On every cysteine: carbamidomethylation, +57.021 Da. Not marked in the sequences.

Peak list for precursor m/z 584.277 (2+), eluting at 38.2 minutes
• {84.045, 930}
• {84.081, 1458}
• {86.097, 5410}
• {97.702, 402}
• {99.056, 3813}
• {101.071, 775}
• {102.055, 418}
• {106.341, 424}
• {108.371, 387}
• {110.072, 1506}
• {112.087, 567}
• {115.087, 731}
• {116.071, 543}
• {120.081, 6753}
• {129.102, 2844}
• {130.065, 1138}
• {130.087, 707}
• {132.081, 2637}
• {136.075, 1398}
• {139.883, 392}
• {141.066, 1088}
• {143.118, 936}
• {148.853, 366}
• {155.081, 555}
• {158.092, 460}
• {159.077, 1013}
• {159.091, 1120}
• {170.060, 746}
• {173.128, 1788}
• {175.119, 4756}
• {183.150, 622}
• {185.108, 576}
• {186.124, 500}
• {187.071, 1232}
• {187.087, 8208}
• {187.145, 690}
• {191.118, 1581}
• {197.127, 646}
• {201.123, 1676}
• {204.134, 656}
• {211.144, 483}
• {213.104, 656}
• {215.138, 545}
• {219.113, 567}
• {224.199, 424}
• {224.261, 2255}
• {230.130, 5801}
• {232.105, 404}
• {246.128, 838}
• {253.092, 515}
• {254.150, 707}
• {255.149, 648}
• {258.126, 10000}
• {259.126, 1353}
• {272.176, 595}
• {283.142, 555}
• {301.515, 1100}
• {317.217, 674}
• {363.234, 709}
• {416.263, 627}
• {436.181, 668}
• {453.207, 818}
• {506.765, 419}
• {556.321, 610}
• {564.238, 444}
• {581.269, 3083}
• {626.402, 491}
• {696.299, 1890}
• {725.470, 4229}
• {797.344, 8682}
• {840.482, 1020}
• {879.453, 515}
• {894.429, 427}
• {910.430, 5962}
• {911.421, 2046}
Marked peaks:
y_1	175.119
y_3	453.207
y_4	581.269
y_5	696.299
y_6	797.344
y_7	910.430
b_2	258.126
y_1-NH3	158.092
y_3-NH3	436.181
y_4-NH3	564.238
a_2	230.130
internal IT-CO	187.145
internal IT-H2O	197.127
internal IT	215.138
immonium Q-NH3	84.045
immonium L/I	86.097
immonium Q	101.071
immonium R-NH3	112.087
immonium Y	136.075
immonium W	159.091
Suggested sequence: AWITDQYDR
Match confidence: high, 99%
Close rivals: none close
Mods: none
Calculated mass: 1166.5356 Da
Source protein: Phosphoribosylformylglycinamidine synthase subunit PurL (purL, A0ABY6I7X6)
Location: 433-441
Precursor neutral mass: 1166.539 Da
Residues whose order the peaks leave open: A1-W2, Y7-D8

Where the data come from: Organism(s): Streptomyces peucetius subsp. caesius. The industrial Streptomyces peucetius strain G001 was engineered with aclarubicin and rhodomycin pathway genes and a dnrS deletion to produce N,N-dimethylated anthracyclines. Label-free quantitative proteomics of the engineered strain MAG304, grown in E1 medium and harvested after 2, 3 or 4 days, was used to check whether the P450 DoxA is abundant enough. The peptides result from digestion with trypsin. Instrument: Q Exactive HF (fragmentation by HCD).